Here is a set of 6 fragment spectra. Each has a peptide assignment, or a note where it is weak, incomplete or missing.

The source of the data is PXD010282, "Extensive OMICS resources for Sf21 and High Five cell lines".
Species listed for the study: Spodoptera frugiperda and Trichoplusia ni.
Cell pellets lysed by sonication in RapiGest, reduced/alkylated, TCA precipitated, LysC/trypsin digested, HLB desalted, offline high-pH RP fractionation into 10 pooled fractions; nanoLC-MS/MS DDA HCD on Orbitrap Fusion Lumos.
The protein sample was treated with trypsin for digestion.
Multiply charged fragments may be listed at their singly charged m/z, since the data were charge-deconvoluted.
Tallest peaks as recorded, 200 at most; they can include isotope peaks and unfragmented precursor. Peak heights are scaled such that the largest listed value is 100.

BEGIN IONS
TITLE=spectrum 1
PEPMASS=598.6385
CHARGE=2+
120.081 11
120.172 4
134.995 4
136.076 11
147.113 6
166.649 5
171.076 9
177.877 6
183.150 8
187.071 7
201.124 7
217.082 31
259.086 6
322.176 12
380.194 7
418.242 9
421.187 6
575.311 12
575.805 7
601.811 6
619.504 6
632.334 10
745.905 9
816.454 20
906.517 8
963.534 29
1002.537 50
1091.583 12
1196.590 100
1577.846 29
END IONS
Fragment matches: -
Proposed peptide: unknown

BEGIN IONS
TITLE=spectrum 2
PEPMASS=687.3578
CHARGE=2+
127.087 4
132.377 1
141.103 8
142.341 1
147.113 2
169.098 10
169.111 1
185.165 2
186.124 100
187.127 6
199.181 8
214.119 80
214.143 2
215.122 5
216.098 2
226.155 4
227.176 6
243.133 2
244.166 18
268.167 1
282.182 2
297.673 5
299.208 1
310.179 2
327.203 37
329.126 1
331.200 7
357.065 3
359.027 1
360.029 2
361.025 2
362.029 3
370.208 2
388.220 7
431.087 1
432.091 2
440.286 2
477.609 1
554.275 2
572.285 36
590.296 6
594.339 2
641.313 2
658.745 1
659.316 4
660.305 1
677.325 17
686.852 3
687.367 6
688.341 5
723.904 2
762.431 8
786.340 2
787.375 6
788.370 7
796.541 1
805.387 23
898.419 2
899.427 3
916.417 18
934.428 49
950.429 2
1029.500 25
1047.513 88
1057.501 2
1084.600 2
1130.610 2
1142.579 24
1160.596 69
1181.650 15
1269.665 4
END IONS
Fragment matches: -
Proposed peptide: unidentified

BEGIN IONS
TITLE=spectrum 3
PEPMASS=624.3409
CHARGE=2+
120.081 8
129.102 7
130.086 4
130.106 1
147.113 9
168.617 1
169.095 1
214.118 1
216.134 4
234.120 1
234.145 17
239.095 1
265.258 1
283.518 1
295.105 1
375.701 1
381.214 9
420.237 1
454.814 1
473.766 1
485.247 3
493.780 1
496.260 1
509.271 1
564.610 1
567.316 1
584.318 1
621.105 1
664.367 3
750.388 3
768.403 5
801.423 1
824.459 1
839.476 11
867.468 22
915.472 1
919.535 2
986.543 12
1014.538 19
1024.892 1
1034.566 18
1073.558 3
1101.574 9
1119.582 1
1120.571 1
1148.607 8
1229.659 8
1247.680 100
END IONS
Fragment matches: -
Proposed peptide: unidentified

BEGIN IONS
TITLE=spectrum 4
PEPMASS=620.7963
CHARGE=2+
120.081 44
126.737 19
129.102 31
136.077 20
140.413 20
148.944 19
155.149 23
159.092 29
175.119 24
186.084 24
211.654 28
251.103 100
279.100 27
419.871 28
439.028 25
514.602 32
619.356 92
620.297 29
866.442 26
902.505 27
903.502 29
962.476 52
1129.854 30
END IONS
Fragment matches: -
Proposed peptide: unassigned

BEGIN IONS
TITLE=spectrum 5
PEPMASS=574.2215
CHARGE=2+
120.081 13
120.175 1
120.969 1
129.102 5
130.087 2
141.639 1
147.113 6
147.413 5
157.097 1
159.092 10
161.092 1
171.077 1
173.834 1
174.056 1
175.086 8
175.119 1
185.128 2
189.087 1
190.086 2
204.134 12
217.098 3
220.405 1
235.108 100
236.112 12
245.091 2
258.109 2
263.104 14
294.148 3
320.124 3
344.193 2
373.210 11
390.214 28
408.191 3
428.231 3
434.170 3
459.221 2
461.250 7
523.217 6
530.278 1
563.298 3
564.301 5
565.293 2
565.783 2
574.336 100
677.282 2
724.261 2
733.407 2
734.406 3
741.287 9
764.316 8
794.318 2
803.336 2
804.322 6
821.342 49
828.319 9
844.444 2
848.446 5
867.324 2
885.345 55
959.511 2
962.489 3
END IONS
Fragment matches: -
Proposed peptide: unidentified

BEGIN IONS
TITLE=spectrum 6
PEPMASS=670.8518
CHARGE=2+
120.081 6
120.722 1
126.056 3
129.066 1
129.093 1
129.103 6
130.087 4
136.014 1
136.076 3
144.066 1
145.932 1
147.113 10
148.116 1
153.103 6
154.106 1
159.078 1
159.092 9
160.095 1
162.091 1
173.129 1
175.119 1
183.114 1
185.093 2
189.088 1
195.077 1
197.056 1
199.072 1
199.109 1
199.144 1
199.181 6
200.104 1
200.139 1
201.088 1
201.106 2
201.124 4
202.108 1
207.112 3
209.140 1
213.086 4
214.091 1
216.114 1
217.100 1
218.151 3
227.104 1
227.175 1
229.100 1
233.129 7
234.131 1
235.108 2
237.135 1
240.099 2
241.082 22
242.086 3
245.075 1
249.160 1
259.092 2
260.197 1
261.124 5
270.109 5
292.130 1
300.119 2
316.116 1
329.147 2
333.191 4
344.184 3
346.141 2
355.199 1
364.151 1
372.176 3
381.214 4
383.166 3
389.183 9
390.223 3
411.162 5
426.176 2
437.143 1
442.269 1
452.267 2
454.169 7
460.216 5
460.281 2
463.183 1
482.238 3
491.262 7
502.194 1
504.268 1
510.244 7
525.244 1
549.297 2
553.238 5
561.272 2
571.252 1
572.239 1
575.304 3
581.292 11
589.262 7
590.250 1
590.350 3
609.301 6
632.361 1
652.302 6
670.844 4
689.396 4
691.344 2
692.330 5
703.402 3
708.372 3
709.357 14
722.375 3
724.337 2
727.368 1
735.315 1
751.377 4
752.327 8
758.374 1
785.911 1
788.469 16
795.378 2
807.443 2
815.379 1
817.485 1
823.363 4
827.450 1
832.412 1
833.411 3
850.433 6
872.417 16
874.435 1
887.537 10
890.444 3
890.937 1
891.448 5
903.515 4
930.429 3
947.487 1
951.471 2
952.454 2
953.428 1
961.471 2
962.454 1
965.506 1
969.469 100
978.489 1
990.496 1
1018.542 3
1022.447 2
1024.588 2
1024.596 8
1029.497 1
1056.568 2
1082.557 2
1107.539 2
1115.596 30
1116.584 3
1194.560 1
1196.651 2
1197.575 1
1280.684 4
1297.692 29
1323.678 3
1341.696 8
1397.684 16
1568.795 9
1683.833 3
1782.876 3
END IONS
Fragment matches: -
Proposed peptide: no peptide assigned